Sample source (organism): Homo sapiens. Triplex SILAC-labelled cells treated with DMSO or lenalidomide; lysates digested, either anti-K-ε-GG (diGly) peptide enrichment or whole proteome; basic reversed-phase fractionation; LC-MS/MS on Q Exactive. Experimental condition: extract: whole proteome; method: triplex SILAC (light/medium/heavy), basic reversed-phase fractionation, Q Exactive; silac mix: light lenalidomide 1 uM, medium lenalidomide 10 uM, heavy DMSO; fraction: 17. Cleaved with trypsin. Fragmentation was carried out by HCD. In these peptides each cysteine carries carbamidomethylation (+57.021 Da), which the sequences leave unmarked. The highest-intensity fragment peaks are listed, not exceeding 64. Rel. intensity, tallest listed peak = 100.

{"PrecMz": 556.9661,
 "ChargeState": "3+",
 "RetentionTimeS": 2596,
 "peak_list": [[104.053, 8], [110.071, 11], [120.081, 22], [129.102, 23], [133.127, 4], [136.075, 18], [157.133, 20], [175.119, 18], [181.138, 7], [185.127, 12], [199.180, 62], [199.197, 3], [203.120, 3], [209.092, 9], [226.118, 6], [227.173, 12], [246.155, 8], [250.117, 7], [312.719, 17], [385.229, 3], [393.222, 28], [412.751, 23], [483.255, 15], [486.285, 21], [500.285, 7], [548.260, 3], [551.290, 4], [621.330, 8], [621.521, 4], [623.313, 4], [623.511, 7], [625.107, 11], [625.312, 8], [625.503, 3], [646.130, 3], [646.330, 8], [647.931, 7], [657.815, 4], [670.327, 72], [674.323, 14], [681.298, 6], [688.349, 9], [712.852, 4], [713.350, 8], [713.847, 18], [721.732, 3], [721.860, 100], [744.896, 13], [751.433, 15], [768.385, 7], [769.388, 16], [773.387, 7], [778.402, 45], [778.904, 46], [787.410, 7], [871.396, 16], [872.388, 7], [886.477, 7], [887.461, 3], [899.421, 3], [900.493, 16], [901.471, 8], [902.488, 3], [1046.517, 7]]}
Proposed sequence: IIKREEMVNYFAR
Certainty: 0.99
Mods: none
Elemental formula: C75H121N21O20S
Monoisotopic mass: 1667.8817 Da
Precursor error: -3.2 ppm
Matched intensity: 57%
Protein: N-alpha-acetyltransferase 35, NatC auxiliary subunit (NAA35, Q5VZE5)
Location: 319-331
Measured neutral mass: 1667.876 Da
Residues the ladder does not order: R4-E6, N9-Y10
Peak assignments: 721.860 y11++; 670.327 y5; 199.180 a2; 778.904 y12++ isotope; 778.402 y12++; 393.222 y3; 120.081 F immonium; 175.119 y1; 136.075 Y immonium; 769.388 y6; 900.493 b7; 751.433 b6-H2O; 227.173 b2; 104.053 M immonium; 713.350 y11-NH3++; 246.155 y2; 500.285 b8++; 657.815 y10++; 712.852 y11-H2O++; 551.290 parent-NH3+++; 385.229 b6++